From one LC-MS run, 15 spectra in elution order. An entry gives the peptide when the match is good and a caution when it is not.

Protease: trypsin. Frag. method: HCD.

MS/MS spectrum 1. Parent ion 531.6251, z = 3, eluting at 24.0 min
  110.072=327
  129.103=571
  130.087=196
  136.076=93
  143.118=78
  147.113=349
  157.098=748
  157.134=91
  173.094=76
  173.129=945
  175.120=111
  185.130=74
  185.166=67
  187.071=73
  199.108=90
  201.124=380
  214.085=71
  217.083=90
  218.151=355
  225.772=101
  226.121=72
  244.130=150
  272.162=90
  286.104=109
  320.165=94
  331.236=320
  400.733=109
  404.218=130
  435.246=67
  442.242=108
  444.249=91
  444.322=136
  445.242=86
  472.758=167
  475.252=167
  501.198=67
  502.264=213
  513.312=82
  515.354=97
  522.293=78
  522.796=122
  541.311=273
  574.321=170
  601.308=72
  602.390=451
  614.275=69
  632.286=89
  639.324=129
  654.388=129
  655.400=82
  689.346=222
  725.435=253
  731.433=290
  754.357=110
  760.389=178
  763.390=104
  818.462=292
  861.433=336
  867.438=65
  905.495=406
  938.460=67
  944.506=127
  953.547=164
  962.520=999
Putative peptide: GRDIVIAIDHGPNSK picked at isotope +1
Confidence: 0.99
Peak identities: 147.113 is y(1); 445.242 is y(4); 502.264 is y(5); 639.324 is y(6); 320.165 is y(6) 2+; 754.357 is y(7); 867.438 is y(8); 442.242 is b(4); 541.311 is b(5); 654.388 is b(6); 725.435 is b(7); 953.547 is b(9); 574.321 is b(11) 2+; 129.103 is y(1)-H2O; 130.087 is y(1)-NH3; 110.072 is imm. H

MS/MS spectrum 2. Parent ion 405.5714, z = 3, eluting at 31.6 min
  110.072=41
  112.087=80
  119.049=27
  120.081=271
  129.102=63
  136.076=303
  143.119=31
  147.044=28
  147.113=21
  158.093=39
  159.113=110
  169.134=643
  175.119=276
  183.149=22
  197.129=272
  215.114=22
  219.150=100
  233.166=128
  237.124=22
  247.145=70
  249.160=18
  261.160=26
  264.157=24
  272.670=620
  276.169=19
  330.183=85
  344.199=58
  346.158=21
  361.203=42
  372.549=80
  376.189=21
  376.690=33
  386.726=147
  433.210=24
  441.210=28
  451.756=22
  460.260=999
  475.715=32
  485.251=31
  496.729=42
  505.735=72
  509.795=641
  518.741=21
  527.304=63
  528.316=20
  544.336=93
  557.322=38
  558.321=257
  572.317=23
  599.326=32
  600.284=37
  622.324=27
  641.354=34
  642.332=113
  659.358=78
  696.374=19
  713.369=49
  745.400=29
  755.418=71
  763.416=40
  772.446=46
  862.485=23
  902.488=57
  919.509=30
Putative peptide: VPFPRRAVDR picked at isotope +2
Confidence: 0.95
Peak identities: 175.119 is y(1); 460.260 is y(4); 772.446 is y(6); 386.726 is y(6) 2+; 557.322 is y(9) 2+; 197.129 is b(2); 344.199 is b(3); 158.093 is y(1)-NH3; 599.326 is y(5)-NH3; 755.418 is y(6)-NH3; 169.134 is a(2); 112.087 is imm. R-NH3; 120.081 is imm. F

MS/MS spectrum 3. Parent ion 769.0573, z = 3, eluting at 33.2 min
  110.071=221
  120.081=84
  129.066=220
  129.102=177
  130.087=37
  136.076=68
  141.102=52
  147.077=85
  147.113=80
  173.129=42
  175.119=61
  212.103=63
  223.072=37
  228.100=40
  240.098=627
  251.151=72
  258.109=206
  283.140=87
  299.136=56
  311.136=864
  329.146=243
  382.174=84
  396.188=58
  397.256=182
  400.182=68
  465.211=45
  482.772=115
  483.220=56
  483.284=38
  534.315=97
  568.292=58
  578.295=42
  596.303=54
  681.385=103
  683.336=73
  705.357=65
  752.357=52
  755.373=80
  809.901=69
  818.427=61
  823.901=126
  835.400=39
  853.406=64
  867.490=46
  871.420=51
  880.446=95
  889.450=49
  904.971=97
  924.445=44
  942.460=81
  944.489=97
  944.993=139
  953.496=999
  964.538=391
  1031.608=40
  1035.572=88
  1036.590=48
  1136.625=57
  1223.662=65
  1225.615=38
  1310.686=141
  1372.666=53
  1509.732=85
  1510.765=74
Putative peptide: EQAAPPSNSLSSTAPSVFHHLK
Confidence: 0.75
Peak identities: 147.113 is y(1); 397.256 is y(3); 534.315 is y(4); 681.385 is y(5); 867.490 is y(7); 964.538 is y(8); 482.772 is y(8) 2+; 1035.572 is y(9); 1136.625 is y(10); 1223.662 is y(11); 1310.686 is y(12); 904.971 is y(17) 2+; 953.496 is y(18) 2+; 258.109 is b(2); 329.146 is b(3); 400.182 is b(4); 129.102 is y(1)-H2O; 130.087 is y(1)-NH3; 944.489 is y(18)-H2O 2+; 240.098 is b(2)-H2O; 311.136 is b(3)-H2O; 382.174 is b(4)-H2O; 251.151 is HL internal; 299.136 is PSN internal; 396.188 is PPSN internal; 483.220 is PPSNS internal; 568.292 is PSVFH internal; 596.303 is PPSNSL internal; 110.071 is imm. H; 120.081 is imm. F; 944.993 is y(18)-H2O 2+ iso1

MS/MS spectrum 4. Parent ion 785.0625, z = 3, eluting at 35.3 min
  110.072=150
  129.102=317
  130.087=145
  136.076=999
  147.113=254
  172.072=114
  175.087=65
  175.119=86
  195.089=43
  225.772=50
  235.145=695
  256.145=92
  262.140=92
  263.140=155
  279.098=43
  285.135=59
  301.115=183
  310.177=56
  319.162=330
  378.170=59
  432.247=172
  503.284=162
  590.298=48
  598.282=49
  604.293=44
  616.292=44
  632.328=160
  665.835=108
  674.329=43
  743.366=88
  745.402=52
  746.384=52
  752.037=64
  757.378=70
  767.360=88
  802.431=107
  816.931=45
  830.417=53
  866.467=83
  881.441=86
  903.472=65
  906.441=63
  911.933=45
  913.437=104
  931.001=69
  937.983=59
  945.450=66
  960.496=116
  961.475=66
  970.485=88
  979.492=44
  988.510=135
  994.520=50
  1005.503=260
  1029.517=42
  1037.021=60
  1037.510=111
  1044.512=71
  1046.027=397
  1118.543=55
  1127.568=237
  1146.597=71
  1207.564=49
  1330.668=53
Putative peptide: VYDDEVRKW[+15.9949]VSGTGIEAIGDK
Confidence: 0.90
Peak identities: 147.113 is y(1); 262.140 is y(2); 319.162 is y(3); 432.247 is y(4); 503.284 is y(5); 632.328 is y(6); 745.402 is y(7); 802.431 is y(8); 903.472 is y(9); 960.496 is y(10); 1146.597 is y(12); 816.931 is y(15) 2+; 866.467 is y(16) 2+; 931.001 is y(17) 2+; 988.510 is y(18) 2+; 1046.027 is y(19) 2+; 1127.568 is y(20) 2+; 752.037 is y(20) 3+; 263.140 is b(2); 378.170 is b(3); 1005.503 is b(8); 1207.564 is b(9); 604.293 is b(9) 2+; 961.475 is b(17) 2+; 129.102 is y(1)-H2O; 130.087 is y(1)-NH3; 1029.517 is y(11)-H2O; 1330.668 is y(13)-H2O; 665.835 is y(13)-H2O 2+; 979.492 is y(18)-H2O 2+; 1037.021 is y(19)-H2O 2+; 1118.543 is y(20)-H2O 2+; 767.360 is b(13)-H2O 2+; 1037.510 is b(19)-H2O 2+; 235.145 is a(2); 279.098 is YD internal; 136.076 is imm. Y

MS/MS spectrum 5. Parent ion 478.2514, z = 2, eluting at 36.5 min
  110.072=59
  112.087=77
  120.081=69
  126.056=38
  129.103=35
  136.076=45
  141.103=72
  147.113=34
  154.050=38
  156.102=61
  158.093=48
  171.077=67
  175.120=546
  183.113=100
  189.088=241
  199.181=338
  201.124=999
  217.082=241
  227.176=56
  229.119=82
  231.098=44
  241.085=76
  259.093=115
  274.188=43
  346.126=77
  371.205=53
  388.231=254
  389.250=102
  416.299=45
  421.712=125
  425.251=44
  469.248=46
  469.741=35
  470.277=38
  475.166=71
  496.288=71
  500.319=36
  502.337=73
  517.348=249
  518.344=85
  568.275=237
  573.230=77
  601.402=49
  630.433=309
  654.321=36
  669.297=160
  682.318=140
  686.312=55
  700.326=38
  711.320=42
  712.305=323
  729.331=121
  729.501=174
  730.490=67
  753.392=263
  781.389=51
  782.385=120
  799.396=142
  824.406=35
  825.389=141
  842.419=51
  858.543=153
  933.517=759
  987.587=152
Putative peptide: IIGFDNVR with a sodium ion in place of a proton (+21.982 Da) (unlocalised)
Confidence: 0.90
Peak identities: 175.120 is y(1); 274.188 is y(2); 388.231 is y(3); 729.331 is y(6); 842.419 is y(7); 421.712 is y(7) 2+; 227.176 is b(2); 568.275 is b(5); 682.318 is b(6); 781.389 is b(7); 158.093 is y(1)-NH3; 371.205 is y(3)-NH3; 711.320 is y(6)-H2O; 712.305 is y(6)-NH3; 824.406 is y(7)-H2O; 825.389 is y(7)-NH3; 199.181 is a(2); 654.321 is a(6); 753.392 is a(7); 469.248 is prec-H2O 2+; 469.741 is prec-NH3 2+; 112.087 is imm. R-NH3; 120.081 is imm. F

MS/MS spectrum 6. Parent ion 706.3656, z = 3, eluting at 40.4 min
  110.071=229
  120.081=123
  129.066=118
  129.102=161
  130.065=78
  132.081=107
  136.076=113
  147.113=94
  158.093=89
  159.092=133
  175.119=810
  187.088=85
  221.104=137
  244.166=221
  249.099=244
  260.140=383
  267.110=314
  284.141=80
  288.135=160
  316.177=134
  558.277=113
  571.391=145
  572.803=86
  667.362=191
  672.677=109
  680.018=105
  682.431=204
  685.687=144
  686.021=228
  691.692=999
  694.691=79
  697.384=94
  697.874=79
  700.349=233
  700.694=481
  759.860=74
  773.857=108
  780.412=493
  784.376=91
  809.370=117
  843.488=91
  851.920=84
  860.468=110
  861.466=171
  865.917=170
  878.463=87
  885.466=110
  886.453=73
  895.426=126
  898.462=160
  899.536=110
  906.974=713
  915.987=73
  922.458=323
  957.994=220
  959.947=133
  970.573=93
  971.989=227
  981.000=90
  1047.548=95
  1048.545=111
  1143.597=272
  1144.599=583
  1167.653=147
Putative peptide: no peptide assigned

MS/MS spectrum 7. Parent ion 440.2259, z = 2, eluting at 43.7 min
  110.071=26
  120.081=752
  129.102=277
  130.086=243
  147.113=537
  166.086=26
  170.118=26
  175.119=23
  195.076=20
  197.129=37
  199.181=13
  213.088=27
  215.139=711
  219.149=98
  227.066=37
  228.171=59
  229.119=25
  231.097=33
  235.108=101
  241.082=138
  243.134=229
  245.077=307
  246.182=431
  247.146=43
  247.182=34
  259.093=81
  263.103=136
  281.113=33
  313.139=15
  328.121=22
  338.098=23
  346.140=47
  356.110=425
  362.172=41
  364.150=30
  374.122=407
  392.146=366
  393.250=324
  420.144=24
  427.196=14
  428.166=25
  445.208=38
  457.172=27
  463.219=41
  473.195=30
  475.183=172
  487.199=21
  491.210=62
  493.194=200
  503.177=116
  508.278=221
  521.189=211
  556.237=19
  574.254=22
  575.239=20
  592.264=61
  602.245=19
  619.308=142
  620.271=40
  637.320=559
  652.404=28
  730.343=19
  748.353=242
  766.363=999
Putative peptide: LEEDFVK
Confidence: 0.50
Other candidates: IEEDFVK (0.50)
Peak identities, assuming the first: 147.113 is y(1); 246.182 is y(2); 393.250 is y(3); 508.278 is y(4); 637.320 is y(5); 766.363 is y(6); 243.134 is b(2); 129.102 is y(1)-H2O; 130.086 is y(1)-NH3; 228.171 is y(2)-H2O; 619.308 is y(5)-H2O; 748.353 is y(6)-H2O; 215.139 is a(2); 219.149 is FV-CO internal; 227.066 is ED-H2O internal; 231.097 is EE-CO internal; 235.108 is DF-CO internal; 241.082 is EE-H2O internal; 245.077 is ED internal; 247.146 is FV internal; 259.093 is EE internal; 263.103 is DF internal; 356.110 is EED-H2O internal; 362.172 is DFV internal; 374.122 is EED internal; 392.146 is EDF internal; 521.189 is EEDF internal; 120.081 is imm. F; 247.182 is y(2) iso1

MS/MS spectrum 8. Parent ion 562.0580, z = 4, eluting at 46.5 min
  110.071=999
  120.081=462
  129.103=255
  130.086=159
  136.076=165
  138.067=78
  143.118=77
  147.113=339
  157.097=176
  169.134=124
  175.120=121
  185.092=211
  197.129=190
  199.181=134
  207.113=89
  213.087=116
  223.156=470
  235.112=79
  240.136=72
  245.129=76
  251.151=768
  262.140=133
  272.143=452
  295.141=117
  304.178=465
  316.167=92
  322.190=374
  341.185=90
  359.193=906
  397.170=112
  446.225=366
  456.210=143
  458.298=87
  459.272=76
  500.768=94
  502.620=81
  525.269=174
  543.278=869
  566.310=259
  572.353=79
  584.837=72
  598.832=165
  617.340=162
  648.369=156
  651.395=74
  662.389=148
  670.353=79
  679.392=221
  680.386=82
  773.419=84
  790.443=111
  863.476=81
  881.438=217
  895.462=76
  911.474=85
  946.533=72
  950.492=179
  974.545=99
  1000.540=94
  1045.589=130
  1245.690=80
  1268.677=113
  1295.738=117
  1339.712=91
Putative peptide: HLAPFLPSHPVVPT[-18.0106]GGIPSPDK
Confidence: 0.85
Peak identities: 147.113 is y(1); 262.140 is y(2); 359.193 is y(3); 446.225 is y(4); 543.278 is y(5); 272.143 is y(5) 2+; 950.492 is y(10); 1245.690 is y(13); 251.151 is b(2); 322.190 is b(3); 566.310 is b(5); 679.392 is b(6); 863.476 is b(8); 1000.540 is b(9); 500.768 is b(9) 2+; 598.832 is b(11) 2+; 1295.738 is b(12); 648.369 is b(12) 2+; 129.103 is y(1)-H2O; 130.086 is y(1)-NH3; 341.185 is y(3)-H2O; 525.269 is y(5)-H2O; 1045.589 is y(21)-H2O 2+; 304.178 is b(3)-H2O; 223.156 is a(2); 651.395 is a(6); 157.097 is PS-CO internal; 169.134 is PV-CO internal; 185.092 is PS internal; 197.129 is PV internal; 213.087 is PD internal; 245.129 is PF internal; 295.141 is PT[-18.0106]GG internal; 316.167 is APF internal; 397.170 is PSPD internal; 617.340 is PSHPVV internal; 110.071 is imm. H; 120.081 is imm. F

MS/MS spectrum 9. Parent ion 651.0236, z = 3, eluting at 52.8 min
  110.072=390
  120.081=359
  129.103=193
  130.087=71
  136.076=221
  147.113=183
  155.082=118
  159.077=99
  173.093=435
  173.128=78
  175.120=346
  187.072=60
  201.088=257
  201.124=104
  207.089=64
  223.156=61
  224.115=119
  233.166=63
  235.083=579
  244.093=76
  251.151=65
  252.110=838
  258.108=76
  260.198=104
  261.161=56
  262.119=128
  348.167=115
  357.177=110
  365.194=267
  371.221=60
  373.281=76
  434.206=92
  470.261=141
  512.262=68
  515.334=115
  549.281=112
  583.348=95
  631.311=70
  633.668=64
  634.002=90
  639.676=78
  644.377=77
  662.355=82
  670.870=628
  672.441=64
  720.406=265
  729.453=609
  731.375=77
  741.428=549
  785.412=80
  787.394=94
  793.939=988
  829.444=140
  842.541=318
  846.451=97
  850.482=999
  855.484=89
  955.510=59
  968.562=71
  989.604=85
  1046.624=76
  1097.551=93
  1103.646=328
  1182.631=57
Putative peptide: no confident match

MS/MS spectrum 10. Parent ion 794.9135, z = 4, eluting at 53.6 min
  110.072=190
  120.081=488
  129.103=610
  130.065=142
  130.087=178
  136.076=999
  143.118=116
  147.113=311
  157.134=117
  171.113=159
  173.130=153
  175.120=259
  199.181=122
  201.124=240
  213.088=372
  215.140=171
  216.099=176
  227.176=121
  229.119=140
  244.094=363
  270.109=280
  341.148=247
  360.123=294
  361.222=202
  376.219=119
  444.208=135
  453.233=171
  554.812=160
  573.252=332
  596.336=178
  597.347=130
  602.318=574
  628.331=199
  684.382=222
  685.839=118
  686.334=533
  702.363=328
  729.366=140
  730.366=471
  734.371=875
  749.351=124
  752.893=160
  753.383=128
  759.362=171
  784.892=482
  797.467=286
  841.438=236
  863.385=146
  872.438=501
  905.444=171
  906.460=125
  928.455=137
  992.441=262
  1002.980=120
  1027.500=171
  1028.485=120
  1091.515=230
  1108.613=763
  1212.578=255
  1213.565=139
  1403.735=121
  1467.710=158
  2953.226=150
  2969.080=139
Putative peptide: no reliable match

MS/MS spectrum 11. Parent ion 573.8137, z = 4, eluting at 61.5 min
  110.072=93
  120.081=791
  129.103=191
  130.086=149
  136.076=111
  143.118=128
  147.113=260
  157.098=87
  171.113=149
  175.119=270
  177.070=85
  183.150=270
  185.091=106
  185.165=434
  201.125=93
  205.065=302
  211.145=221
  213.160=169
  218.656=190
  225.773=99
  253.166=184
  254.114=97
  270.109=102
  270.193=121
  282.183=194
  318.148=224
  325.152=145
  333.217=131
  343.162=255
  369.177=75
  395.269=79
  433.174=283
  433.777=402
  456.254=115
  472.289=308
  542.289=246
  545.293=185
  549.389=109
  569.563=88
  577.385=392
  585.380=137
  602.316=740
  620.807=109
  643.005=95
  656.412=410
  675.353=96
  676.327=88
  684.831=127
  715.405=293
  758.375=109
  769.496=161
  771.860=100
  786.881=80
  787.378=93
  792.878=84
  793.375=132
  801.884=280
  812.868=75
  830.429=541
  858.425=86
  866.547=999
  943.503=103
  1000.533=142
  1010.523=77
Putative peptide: IRPPLISFQGISFVPGQIER with a potassium ion in place of a proton (+37.956 Da) (unlocalised)
Confidence: 0.40
Peak identities: 175.119 is y(1); 369.177 is y(6) 2+; 620.807 is y(11) 2+; 684.831 is y(12) 2+; 758.375 is y(13) 2+; 801.884 is y(14) 2+; 858.425 is y(15) 2+; 270.193 is b(2); 577.385 is b(5); 676.327 is y(12)-NH3 2+; 792.878 is y(14)-H2O 2+; 793.375 is y(14)-NH3 2+; 253.166 is b(2)-NH3; 549.389 is a(5); 569.563 is prec-NH3 4+; 120.081 is imm. F

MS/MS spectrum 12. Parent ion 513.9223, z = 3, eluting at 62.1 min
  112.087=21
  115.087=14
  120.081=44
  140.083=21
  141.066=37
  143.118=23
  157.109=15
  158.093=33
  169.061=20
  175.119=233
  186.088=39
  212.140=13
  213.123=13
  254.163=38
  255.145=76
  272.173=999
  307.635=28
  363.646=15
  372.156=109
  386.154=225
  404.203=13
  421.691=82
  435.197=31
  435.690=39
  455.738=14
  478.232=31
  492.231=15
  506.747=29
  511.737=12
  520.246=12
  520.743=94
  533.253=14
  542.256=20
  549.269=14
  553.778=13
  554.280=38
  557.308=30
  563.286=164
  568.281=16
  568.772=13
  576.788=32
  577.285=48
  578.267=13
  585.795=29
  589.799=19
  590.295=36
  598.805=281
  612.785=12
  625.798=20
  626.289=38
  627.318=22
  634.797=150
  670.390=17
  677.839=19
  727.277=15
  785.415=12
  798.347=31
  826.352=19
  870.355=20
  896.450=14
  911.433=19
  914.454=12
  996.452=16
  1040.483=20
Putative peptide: ANTFVAEVLGLDPR with a calcium ion in place of two protons (+37.947 Da); the site is not settled
Confidence: 0.90
Peak identities: 175.119 is y(1); 272.173 is y(2); 557.308 is y(5); 670.390 is y(6); 553.778 is y(10) 2+; 627.318 is y(11) 2+; 677.839 is y(12) 2+; 186.088 is b(2); 1040.483 is b(10); 157.109 is y(1)-H2O; 254.163 is y(2)-H2O; 255.145 is y(2)-NH3; 169.061 is b(2)-NH3; 158.093 is a(2); 112.087 is imm. R-NH3; 120.081 is imm. F

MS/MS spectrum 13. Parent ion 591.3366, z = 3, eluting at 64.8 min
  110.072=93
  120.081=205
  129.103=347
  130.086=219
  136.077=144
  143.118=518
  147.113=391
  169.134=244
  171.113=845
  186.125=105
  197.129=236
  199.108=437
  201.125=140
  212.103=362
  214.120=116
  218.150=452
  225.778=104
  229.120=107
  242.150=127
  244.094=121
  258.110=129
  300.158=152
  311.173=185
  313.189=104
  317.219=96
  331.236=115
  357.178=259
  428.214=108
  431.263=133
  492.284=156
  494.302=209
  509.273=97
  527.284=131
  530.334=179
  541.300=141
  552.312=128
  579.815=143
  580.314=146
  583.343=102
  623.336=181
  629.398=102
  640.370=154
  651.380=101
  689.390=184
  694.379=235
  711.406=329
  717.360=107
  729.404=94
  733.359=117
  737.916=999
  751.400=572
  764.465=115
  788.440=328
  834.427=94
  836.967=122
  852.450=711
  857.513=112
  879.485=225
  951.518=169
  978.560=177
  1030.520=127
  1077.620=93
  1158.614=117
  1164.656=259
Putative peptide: VPTPNVSVVDLVVNVAK with a sodium ion in place of a proton (+21.982 Da); the site is not settled
Confidence: 0.90
Peak identities: 147.113 is y(1); 218.150 is y(2); 317.219 is y(3); 431.263 is y(4); 530.334 is y(5); 629.398 is y(6); 879.485 is y(8); 978.560 is y(9); 1077.620 is y(10); 1164.656 is y(11); 689.390 is y(13) 2+; 737.916 is y(14) 2+; 492.284 is y(14) 3+; 788.440 is y(15) 2+; 836.967 is y(16) 2+; 197.129 is b(2); 509.273 is b(5); 1030.520 is b(10); 129.103 is y(1)-H2O; 130.086 is y(1)-NH3; 201.125 is y(2)-NH3; 729.404 is y(14)-NH3 2+; 169.134 is a(2); 311.173 is PNV internal; 313.189 is VVN internal

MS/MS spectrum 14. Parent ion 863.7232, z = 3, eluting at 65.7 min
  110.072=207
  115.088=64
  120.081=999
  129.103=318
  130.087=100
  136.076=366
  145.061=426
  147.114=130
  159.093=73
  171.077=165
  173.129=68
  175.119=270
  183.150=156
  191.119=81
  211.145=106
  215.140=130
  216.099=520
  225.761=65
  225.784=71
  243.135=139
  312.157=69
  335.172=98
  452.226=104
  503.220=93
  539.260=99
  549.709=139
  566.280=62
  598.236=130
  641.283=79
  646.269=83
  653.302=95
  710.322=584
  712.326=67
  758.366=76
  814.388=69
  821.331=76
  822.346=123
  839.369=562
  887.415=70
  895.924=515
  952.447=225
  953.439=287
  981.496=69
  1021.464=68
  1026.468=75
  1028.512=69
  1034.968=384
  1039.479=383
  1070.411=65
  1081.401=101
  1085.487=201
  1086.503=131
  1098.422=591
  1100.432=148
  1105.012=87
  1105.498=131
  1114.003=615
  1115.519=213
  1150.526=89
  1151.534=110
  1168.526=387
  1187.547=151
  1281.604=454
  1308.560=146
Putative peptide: none found

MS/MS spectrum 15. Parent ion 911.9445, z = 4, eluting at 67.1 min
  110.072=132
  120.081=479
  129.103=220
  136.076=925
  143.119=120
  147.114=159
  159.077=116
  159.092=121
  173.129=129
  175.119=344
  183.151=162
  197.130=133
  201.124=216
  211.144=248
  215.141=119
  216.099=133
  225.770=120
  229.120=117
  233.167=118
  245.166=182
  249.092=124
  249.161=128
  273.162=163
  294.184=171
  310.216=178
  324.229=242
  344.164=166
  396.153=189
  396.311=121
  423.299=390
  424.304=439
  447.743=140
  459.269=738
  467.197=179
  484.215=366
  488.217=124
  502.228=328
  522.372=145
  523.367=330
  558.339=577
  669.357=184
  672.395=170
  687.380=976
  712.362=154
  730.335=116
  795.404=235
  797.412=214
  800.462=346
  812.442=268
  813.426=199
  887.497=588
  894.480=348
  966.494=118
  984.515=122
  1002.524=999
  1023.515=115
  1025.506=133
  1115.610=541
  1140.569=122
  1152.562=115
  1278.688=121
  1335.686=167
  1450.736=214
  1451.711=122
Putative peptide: QSQSAPLTVEEQIM[+15.9949]TIYTGTN[+0.9840]GYLDSLEVGQVR
Confidence: 0.75
Peak identities: 175.119 is y(1); 459.269 is y(4); 558.339 is y(5); 687.380 is y(6); 800.462 is y(7); 887.497 is y(8); 1002.524 is y(9); 1115.610 is y(10); 1278.688 is y(11); 1335.686 is y(12); 1450.736 is y(13); 216.099 is b(2); 502.228 is b(5); 712.362 is b(7); 984.515 is y(9)-H2O; 484.215 is b(5)-H2O; 795.404 is b(8)-H2O; 894.480 is b(9)-H2O; 1023.515 is b(10)-H2O; 1152.562 is b(11)-H2O; 159.077 is SA internal; 173.129 is TV-CO internal; 183.151 is PL-CO internal; 197.130 is LT-H2O internal; 201.124 is TV internal; 211.144 is PL internal; 215.141 is LT internal; 229.120 is VE internal; 249.092 is M[+15.9949]T internal; 136.076 is imm. Y